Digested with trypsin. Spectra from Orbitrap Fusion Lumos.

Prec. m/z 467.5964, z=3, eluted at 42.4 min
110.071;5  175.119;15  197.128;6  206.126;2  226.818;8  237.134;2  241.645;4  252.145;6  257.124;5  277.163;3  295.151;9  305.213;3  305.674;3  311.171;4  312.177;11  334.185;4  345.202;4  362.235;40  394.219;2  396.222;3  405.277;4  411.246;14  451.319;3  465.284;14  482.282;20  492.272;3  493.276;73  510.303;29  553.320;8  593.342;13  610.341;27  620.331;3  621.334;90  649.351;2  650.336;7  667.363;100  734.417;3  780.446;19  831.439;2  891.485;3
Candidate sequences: {"(+304.21)-GMQIGGAAVHR": 0.99}
Modified residues: a TMTpro tag on the N-terminus
Elemental formula: C53[13C]7H102N18[15N]2O16S
Backbone bonds with an ion: 10 of 10
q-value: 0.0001
Neutral mass: 1399.767 Da
Residues whose order the peaks leave open: none
Annotation:
667.363  y7
621.334  b3
493.276  b2
362.235  b1
610.341  y6
482.282  y4
780.446  y8
175.119  y1
465.284  a2
411.246  y3
593.342  a3
312.177  y2
295.151  y2-NH3
553.320  y5
650.336  y7-NH3
110.071  H immonium
257.124  internal GGAA
334.185  y7++
241.645  y4++
277.163  y5++
734.417  b4
305.213  whole tag
891.485  y9-NH3
305.674  y6++
394.219  y3-NH3
206.126  y3++
831.439  b6-NH3
237.134  internal VH